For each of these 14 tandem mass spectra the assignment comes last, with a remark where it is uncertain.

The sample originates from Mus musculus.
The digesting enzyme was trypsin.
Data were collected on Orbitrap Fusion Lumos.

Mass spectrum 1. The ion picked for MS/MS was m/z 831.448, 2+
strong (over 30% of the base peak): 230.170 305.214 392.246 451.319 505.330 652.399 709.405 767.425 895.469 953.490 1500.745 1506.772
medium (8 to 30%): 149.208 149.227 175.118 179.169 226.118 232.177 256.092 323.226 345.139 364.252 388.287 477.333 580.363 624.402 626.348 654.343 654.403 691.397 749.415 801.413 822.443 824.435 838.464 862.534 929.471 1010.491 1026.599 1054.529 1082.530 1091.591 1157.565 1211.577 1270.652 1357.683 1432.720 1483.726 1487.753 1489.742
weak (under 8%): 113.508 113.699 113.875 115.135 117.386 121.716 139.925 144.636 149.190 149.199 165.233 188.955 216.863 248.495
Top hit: (+304.21)-SIFDADEEK(+304.21) - 99%
Modifications: a TMTpro tag on the N-terminus and a TMTpro tag on K9; Calculated monoisotopic mass: 1660.8805 Da; Share of listed intensity explained: 58%; From protein: ADP-ribosylation factor-binding protein GGA2 (Gga2, Q6P5E6); Taxon: Mus musculus; Order not fixed by the main ion series: none
What each peak is: y1 at 451.319, y2 at 580.363, y3 at 709.405, y4 at 824.435, y5 at 895.469, y6 at 1010.491, y7 at 1157.565, y8 at 1270.652, b1 at 392.246, b2 at 505.330, b3 at 652.399, b4 at 767.425, b5 at 838.464, b6 at 953.490, b7 at 1082.530, b8 at 1211.577, y3-H2O at 691.397, b4-H2O at 749.415, a1 at 364.252, a2 at 477.333, a3 at 624.402, parent-H2O(2+) at 822.443, tag ion at 305.214

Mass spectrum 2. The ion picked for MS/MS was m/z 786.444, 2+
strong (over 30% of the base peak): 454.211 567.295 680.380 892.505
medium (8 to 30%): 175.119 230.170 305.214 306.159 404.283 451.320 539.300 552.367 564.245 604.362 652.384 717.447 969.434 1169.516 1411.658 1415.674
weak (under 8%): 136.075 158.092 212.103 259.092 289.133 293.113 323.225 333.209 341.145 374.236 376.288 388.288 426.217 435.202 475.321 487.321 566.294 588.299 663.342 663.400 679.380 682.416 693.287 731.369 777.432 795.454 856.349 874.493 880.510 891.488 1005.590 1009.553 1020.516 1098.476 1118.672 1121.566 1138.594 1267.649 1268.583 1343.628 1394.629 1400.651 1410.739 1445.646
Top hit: [+304.2071]-C[+45.9877]IIPNETK[+304.2071] - 45%; [+304.2071]-C[+45.9877]LIPNETK[+304.2071] - 45%
What each peak is (first sequence): y1 at 451.320, y2 at 552.367, y4 at 795.454, y5 at 892.505, y6 at 1005.590, y7 at 1118.672, b1 at 454.211, b2 at 567.295, b3 at 680.380, b4 at 777.432, b6 at 1020.516, b7 at 1121.566, y3-H2O at 663.400, y5-H2O at 874.493, a1 at 426.217, a2 at 539.300, a3 at 652.384, int. PN at 212.103, int. PNE at 341.145, tag ion at 305.214

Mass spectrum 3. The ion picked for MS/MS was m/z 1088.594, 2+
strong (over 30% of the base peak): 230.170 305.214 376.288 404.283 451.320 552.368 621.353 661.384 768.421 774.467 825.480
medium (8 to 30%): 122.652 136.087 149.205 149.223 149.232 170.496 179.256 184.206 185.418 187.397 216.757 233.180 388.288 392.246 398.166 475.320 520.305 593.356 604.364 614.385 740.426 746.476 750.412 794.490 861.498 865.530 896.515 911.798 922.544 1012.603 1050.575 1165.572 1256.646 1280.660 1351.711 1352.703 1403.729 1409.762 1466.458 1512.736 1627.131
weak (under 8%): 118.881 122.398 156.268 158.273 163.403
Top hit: (+304.21)-VAEGIFETEAPGGYK(+304.21) - 99%
Modifications: a TMTpro tag on the N-terminus and a TMTpro tag on K15; Calculated monoisotopic mass: 2175.1709 Da; Share of listed intensity explained: 45%; From protein: Glyoxalase domain-containing protein 4 (Glod4, Q9CPV4); Taxon: Mus musculus; Order not fixed by the main ion series: F6-E7, T8-E9, P11-G13
What each peak is: y1 at 451.320, y2 at 614.385, y5 at 825.480, y6 at 896.515, b1 at 404.283, b2 at 475.320, b3 at 604.364, b4 at 661.384, b5 at 774.467, b7 at 1050.575, b9 at 1280.660, b10 at 1351.711, a1 at 376.288, a5 at 746.476, tag ion at 305.214

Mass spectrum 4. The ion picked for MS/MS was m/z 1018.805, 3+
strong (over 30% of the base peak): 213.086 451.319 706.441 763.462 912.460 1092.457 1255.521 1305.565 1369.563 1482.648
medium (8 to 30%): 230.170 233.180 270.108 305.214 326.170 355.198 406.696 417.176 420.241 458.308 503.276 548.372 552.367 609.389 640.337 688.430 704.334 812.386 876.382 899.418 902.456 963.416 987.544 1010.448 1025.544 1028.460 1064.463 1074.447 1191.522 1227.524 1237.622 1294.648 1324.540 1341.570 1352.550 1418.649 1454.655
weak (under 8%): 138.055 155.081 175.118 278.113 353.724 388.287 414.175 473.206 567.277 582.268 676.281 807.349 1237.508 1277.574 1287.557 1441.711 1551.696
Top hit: [+304.2071]-DM[+15.9949]HGDSEYNIMFGPDIC[+45.9877]GPGTK[+304.2071] - 90%
From protein: Calreticulin (Calr, P14211); Taxon: Mus musculus
What each peak is: y1 at 451.319, y2 at 552.367, y3 at 609.389, y4 at 706.441, y4(2+) at 353.724, y5 at 763.462, y6 at 912.460, y7 at 1025.544, y9 at 1237.622, y10 at 1294.648, y11 at 1441.711, b1 at 420.241, b2 at 567.277, b3 at 704.334, b5 at 876.382, b6 at 963.416, b7 at 1092.457, b8 at 1255.521, b9 at 1369.563, b10 at 1482.648, b11(2+) at 807.349, y4-H2O at 688.430, b2-CH4SO at 503.276, b3-CH4SO at 640.337, b5-CH4SO at 812.386, b6-CH4SO at 899.418, b6-H2O(2+) at 473.206, b7-CH4SO at 1028.460, b7-H2O at 1074.447, b8-CH4SO at 1191.522, b8-H2O at 1237.508, b9-CH4SO at 1305.565, b9-H2O(2+) at 676.281, b10-CH4SO at 1418.649, a7 at 1064.463, a8 at 1227.524, a9 at 1341.570, a10 at 1454.655, int. GP at 155.081, int. PD at 213.086, int. GPD at 270.108, int. YN at 278.113, int. PDI at 326.170, int. FGPD at 417.176, tag ion at 305.214

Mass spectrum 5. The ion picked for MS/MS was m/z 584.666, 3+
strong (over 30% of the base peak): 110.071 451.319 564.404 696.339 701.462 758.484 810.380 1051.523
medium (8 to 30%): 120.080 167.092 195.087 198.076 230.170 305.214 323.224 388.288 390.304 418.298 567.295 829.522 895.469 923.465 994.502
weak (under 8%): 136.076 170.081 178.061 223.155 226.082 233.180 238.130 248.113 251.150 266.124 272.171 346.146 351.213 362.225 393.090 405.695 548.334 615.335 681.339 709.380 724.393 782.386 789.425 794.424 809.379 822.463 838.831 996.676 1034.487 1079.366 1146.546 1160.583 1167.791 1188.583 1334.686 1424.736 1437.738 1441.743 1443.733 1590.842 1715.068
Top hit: [+304.2071]-LC[+45.9877]ENIAGHLK[+304.2071] - 90%
What each peak is: y1 at 451.319, y2 at 564.404, y3 at 701.462, y4 at 758.484, y5 at 829.522, y9 at 1334.686, b1 at 418.298, b2 at 567.295, b3 at 696.339, b4 at 810.380, b5 at 923.465, b6 at 994.502, b7 at 1051.523, b8 at 1188.583, a1 at 390.304, a4 at 782.386, a5 at 895.469, a8 at 1160.583, int. GH-CO at 167.092, int. GH at 195.087, int. HL-CO at 223.155, int. HL at 251.150, int. AGH at 266.124, int. C[+45.9877]EN at 393.090, imm H at 110.071, tag ion at 305.214

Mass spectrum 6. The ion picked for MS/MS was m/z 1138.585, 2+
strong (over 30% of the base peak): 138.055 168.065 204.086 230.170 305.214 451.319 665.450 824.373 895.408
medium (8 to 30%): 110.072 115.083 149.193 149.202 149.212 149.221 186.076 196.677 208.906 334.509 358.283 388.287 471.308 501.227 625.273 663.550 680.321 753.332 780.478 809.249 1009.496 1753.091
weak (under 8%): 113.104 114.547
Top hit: [+304.2071]-C[+45.9877]GNQAAIMELDDTLK[+304.2071] - 90%
What each peak is: y1 at 451.319, y3 at 665.450, y4 at 780.478, b3 at 625.273, b4 at 753.332, b5 at 824.373, b6 at 895.408, tag ion at 305.214

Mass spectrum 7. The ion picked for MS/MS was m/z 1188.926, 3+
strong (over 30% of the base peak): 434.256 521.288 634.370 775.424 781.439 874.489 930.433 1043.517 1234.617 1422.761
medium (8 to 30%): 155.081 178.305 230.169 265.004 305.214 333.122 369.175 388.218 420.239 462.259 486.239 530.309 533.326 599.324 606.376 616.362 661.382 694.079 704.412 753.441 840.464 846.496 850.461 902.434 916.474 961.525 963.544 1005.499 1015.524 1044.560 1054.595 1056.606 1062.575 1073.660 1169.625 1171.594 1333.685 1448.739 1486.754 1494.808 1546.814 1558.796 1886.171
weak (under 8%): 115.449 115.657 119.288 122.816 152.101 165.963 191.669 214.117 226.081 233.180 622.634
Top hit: (+304.21)-DLQNVSTGDVNVEM(+15.99)NAAPGVDLTQLLNNM(+15.99)R - 90%
Modifications: a TMTpro tag on the N-terminus, oxidation on M14 and oxidation on M29; Calculated monoisotopic mass: 3563.7521 Da; Share of listed intensity explained: 36%; From protein: Keratin, type I cytoskeletal 10 (Krt10, P02535); Taxon: Mus musculus; Order not fixed by the main ion series: G8-D9, N11-V12, E13-A17, P18-L22, T23-R30
What each peak is: y8 at 1005.499, y13 at 1486.754, b1 at 420.239, b2 at 533.326, b3 at 661.382, b4 at 775.424, b5 at 874.489, b6 at 961.525, b7 at 1062.575, b9 at 1234.617, b10 at 1333.685, b12 at 1546.814, y4-CH4SO at 486.239, y5-CH4SO at 599.324, y7-CH4SO at 840.464, y9-CH4SO at 1054.595, y10-CH4SO at 1169.625, y13-CH4SO at 1422.761, b7-H2O at 1044.560, a5 at 846.496, int. M(+15.99)NA at 333.122, int. PGVD at 369.175, tag ion at 305.214

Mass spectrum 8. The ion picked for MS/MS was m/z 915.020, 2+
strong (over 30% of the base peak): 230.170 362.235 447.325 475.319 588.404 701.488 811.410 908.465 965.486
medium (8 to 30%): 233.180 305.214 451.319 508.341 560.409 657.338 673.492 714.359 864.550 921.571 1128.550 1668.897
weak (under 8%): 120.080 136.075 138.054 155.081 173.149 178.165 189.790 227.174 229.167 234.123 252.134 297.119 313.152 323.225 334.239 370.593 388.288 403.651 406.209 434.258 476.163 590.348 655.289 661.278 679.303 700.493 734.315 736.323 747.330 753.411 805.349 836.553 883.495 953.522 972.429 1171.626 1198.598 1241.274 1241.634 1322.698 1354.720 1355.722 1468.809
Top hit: [+304.2071]-GILLYGPPGC[+45.9877]GK[+304.2071] - 90%
From protein: Vesicle-fusing ATPase (Nsf, P46460); Taxon: Mus musculus
What each peak is: y1 at 451.319, y2 at 508.341, y3 at 657.338, y4 at 714.359, y5 at 811.410, y6 at 908.465, y7 at 965.486, y8 at 1128.550, y9 at 1241.634, y10 at 1354.720, b1 at 362.235, b2 at 475.319, b3 at 588.404, b4 at 701.488, b5 at 864.550, b6 at 921.571, a1 at 334.239, a2 at 447.325, a3 at 560.409, a4 at 673.492, a5 at 836.553, int. GP at 155.081, int. IL at 227.174, int. GPP at 252.134, imm Y at 136.075, tag ion at 305.214

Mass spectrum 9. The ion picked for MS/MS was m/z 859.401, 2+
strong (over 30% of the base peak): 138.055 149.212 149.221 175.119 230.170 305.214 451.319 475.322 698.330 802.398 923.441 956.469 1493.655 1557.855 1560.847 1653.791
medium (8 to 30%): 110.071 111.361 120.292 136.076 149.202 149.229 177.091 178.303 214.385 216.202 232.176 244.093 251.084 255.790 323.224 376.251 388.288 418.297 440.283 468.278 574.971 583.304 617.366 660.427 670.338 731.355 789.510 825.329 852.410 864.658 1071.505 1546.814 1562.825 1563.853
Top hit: [+304.2071]-YDDM[+15.9949]AAC[+45.9877]MK[+304.2071] - 90%
What each peak is: y1 at 451.319, y3 at 731.355, y4 at 802.398, b1 at 468.278, b2 at 583.304, b3 at 698.330, y6-CH4SO at 956.469, b5-CH4SO at 852.410, b6-CH4SO at 923.441, a1 at 440.283, a3 at 670.338, imm Y at 136.076, tag ion at 305.214

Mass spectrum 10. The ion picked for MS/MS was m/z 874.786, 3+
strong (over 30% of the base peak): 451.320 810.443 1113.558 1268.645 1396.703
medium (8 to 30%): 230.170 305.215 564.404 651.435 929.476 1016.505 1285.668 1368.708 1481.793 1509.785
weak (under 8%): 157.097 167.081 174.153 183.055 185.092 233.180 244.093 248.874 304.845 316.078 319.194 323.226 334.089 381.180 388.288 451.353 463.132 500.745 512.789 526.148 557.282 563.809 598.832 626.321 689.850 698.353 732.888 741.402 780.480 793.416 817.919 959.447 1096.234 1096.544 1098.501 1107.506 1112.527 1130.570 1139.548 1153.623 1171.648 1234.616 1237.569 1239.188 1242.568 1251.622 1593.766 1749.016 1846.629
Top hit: [+304.2071]-RYADLTEDQLPSC[+45.9877]ESLK[+304.2071] - 90%
From protein: Phosphoglycerate mutase 1 (Pgam1, Q9DBJ1); Taxon: Mus musculus
What each peak is: y1 at 451.320, y2 at 564.404, y3 at 651.435, y4 at 780.480, y5 at 929.476, y6 at 1016.505, y7 at 1113.558, y7(2+) at 557.282, b4 at 810.443, b6(2+) at 512.789, b7 at 1153.623, b8 at 1268.645, b9 at 1396.703, b10 at 1509.785, b4-NH3 at 793.416, b8-NH3 at 1251.622, b9-H2O(2+) at 689.850, a9 at 1368.708, a10 at 1481.793, int. PS-CO at 157.097, int. PS-H2O at 167.081, int. PS at 185.092, int. DQ at 244.093, int. PSC[+45.9877]-H2O at 316.078, int. PSC[+45.9877] at 334.089, int. PSC[+45.9877]E at 463.132, tag ion at 305.215

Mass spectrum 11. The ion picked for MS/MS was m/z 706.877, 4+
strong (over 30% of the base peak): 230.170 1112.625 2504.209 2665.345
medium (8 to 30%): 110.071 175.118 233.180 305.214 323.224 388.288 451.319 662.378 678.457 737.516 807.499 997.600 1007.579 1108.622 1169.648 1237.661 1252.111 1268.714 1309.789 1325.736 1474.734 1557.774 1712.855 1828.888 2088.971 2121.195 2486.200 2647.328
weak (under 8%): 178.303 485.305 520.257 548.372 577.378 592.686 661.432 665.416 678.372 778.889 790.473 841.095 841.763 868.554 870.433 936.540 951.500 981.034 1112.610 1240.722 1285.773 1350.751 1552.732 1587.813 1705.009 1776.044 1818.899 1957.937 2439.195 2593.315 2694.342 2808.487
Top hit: [+304.2071]-K[+304.2071]MEDGVGC[+45.9877]LETAEEAK[+304.2071]R - 90%
From protein: Myosin-9 (Myh9, Q8VDD5); Taxon: Mus musculus
What each peak is: y1 at 175.118, y3 at 678.457, y4 at 807.499, y5 at 936.540, y6 at 1007.579, y7 at 1108.622, y8 at 1237.661, y9 at 1350.751, y11(2+) at 778.889, y13 at 1712.855, b1 at 737.516, b2 at 868.554, b3 at 997.600, b4 at 1112.625, b5 at 1169.648, b6 at 1268.714, b7 at 1325.736, b8 at 1474.734, b9 at 1587.813, y3-NH3 at 661.432, y4-NH3 at 790.473, a6 at 1240.722, tag ion at 305.214

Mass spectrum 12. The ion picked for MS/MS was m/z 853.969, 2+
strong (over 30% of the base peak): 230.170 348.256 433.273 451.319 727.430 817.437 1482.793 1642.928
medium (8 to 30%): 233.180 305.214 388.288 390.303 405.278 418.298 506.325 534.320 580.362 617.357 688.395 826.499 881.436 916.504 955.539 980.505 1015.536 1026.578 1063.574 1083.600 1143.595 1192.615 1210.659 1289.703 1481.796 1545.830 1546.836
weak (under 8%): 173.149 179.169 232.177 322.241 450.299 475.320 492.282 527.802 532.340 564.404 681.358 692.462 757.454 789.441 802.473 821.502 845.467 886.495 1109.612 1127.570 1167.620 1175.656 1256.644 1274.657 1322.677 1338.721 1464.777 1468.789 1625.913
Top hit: (+304.21)-QTM(+15.99)AEVFEK(+304.21) - 99%
Modifications: a TMTpro tag on the N-terminus, oxidation on M3 and a TMTpro tag on K9; Calculated monoisotopic mass: 1705.9206 Da; Share of listed intensity explained: 50%; From protein: Translocation protein SEC63 homolog (Sec63, Q8VHE0); Taxon: Mus musculus; Order not fixed by the main ion series: none
What each peak is: y1 at 451.319, y2 at 580.362, y3 at 727.430, y4 at 826.499, y5 at 955.539, y6 at 1026.578, y8 at 1274.657, b1 at 433.273, b2 at 534.320, b3 at 681.358, b5 at 881.436, b6 at 980.505, b7 at 1127.570, y7-CH4SO at 1109.612, y8-CH4SO at 1210.659, y8-H2O at 1256.644, b3-CH4SO at 617.357, b4-CH4SO at 688.395, b5-CH4SO at 817.437, b6-CH4SO at 916.504, b7-CH4SO at 1063.574, b8-CH4SO at 1192.615, a1 at 405.278, a2 at 506.325, tag ion at 305.214

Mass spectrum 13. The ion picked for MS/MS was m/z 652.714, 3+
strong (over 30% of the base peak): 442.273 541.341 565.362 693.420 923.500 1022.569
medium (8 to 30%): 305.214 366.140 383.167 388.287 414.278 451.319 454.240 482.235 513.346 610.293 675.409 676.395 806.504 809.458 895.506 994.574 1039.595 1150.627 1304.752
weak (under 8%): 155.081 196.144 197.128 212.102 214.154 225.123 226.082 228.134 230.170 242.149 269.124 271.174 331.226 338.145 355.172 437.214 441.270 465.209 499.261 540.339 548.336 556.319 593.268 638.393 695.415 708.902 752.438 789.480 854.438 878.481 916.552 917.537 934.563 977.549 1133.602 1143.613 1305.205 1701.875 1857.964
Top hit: (+304.21)-HVPGGGNVQIQNK(+304.21) - 99%
Modifications: a TMTpro tag on the N-terminus and a TMTpro tag on K13; Calculated monoisotopic mass: 1955.1198 Da; Share of listed intensity explained: 82%; From protein: Microtubule-associated protein 4 (Map4, P27546); Taxon: Mus musculus; Order not fixed by the main ion series: none
What each peak is: y1 at 451.319, y2 at 565.362, y3 at 693.420, y4 at 806.504, y5 at 934.563, b1 at 442.273, b2 at 541.341, b2(2+) at 271.174, b3 at 638.393, b4 at 695.415, b5 at 752.438, b6 at 809.458, b7 at 923.500, b8 at 1022.569, b9 at 1150.627, y2-NH3 at 548.336, y3-H2O at 675.409, y3-NH3 at 676.395, y4-NH3 at 789.480, y5-NH3 at 917.537, b9-NH3 at 1133.602, a1 at 414.278, a2 at 513.346, a7 at 895.506, a8 at 994.574, int. PG at 155.081, int. VP at 197.128, int. PGG at 212.102, int. QI-CO at 214.154, int. VQ at 228.134, int. QI at 242.149, int. PGGG at 269.124, int. PGGGN at 383.167, int. PGGGNV at 482.235, tag ion at 305.214

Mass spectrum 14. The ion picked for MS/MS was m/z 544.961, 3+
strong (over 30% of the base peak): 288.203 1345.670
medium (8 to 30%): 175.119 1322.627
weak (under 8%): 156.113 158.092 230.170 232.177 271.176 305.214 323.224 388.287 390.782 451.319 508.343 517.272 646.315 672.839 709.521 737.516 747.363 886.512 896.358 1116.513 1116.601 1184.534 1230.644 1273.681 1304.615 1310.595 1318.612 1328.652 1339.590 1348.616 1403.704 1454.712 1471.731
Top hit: [+304.2071]-K[+304.2071]C[+45.9877]TENDIR - 90%
From protein: CUGBP Elav-like family member 1 (Celf1, P28659); Taxon: Mus musculus
What each peak is: y1 at 175.119, y2 at 288.203, y4 at 517.272, y5 at 646.315, y6 at 747.363, y7 at 896.358, b1 at 737.516, b2 at 886.512, b4 at 1116.601, b5 at 1230.644, b6 at 1345.670, y1-NH3 at 158.092, y2-NH3 at 271.176, b6-NH3 at 1328.652, a1 at 709.521, tag ion at 305.214